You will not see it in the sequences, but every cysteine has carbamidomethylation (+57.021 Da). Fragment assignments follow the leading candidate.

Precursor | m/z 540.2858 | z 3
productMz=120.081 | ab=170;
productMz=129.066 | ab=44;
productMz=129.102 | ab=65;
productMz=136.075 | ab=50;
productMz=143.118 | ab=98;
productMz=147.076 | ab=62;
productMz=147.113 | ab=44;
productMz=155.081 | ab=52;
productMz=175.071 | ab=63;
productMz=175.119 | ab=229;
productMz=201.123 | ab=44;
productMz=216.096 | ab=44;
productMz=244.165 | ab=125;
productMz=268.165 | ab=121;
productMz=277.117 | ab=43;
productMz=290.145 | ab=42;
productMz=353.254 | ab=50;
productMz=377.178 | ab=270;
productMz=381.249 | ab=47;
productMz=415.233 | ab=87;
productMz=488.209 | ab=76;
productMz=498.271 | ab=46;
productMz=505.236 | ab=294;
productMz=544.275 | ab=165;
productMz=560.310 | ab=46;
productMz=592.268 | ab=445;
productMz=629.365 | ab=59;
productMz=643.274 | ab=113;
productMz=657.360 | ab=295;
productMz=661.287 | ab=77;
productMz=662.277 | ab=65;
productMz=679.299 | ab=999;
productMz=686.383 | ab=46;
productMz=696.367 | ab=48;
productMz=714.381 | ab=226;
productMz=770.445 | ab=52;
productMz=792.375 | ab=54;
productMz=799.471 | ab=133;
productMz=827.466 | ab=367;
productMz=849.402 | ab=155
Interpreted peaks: [(175.119, "y1 +R"), (290.145, "y2 +D"), (377.178, "y3 +S"), (505.236, "y4 +Q"), (592.268, "y5 +S"), (679.299, "y6 +S"), (849.402, "y8 +GI"), (268.165, "b3 +IPG"), (381.249, "b4 +I"), (657.360, "b6 +FE"), (770.445, "b7 +L"), (827.466, "b8 +G"), (488.209, "y4-NH3"), (661.287, "y6-H2O"), (662.277, "y6-NH3"), (353.254, "a4"), (629.365, "a6"), (799.471, "a8"), (147.076, "internal-SS-CO"), (155.081, "internal-PG"), (175.071, "internal-SS"), (201.123, "internal-IS"), (216.096, "internal-SQ"), (277.117, "internal-FE"), (415.233, "internal-PGIF"), (544.275, "internal-PGIFE"), (120.081, "immonium F")]
Ranked matches:
* IPGIFELGISSQSDR (prob. 99%)
Formula: C71H115N19O24
Calculated mass: 1617.8362 Da
Precursor mass error: -0.4 ppm
Backbone bonds with an ion: 11 of 14
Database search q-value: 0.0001
Protein: Complement component C8 beta chain (C8B, P07358)
Organism: Homo sapiens
Observed mass: 1617.836 Da
Order not fixed by the main ion series: I1-G3, F5-E6

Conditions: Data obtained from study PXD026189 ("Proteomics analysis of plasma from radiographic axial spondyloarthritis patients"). The specimen is from Homo sapiens. The sample: material: depleted plasma; treatment: adalimumab; clinical group: axial spondyloarthritis, non-responder. Digested with trypsin. The peptides were measured on Q Exactive HF.